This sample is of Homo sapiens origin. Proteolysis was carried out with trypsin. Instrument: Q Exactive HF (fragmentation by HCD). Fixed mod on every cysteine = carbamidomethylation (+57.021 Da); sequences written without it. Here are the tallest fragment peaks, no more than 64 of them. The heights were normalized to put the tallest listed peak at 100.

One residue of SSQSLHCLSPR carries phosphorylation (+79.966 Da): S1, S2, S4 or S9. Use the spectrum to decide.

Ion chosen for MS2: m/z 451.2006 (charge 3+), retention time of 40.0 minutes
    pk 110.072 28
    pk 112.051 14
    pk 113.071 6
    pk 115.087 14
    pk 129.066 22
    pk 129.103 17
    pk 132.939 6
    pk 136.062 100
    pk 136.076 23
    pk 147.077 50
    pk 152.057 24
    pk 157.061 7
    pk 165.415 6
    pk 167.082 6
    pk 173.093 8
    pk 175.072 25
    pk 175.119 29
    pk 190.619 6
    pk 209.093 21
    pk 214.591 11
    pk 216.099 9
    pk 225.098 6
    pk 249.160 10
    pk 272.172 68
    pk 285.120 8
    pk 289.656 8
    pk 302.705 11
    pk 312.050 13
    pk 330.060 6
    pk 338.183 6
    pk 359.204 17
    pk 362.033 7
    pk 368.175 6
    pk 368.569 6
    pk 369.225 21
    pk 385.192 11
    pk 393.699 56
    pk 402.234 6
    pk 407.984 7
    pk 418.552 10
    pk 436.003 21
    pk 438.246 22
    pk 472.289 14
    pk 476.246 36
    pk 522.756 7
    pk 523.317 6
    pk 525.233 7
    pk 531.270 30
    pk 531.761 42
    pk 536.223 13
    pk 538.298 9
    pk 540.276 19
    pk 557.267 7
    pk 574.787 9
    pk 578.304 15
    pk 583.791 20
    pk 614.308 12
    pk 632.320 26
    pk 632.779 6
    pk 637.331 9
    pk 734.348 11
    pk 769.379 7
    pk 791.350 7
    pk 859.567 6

The position is S4, as in SSQS(ph)LHCLSPR. What is seen for b2 at 175.072 and y8^2 at 525.233 fits S4 and does not fit S2. S4, not S1, is consistent with b2 at 175.072, y8^2 at 525.233 and y10^2 at 632.779. What is seen for y3 at 359.204, y4 at 472.289 and y5 at 632.320 fits S4 and does not fit S9.

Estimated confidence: 0.99
Peak annotations: [(110.072, "imm(H)"), (147.077, "a2"), (157.061, "b2-H2O"), (175.072, "b2"), (175.119, "y1"), (272.172, "y2"), (285.120, "b3-H2O"), (359.204, "y3"), (385.192, "y6^2"), (472.289, "y4"), (476.246, "y8-H3PO4^2"), (525.233, "y8^2"), (540.276, "y9-H3PO4^2"), (583.791, "y10-H3PO4^2"), (614.308, "y5-H2O"), (632.320, "y5"), (632.779, "y10^2"), (769.379, "y6")]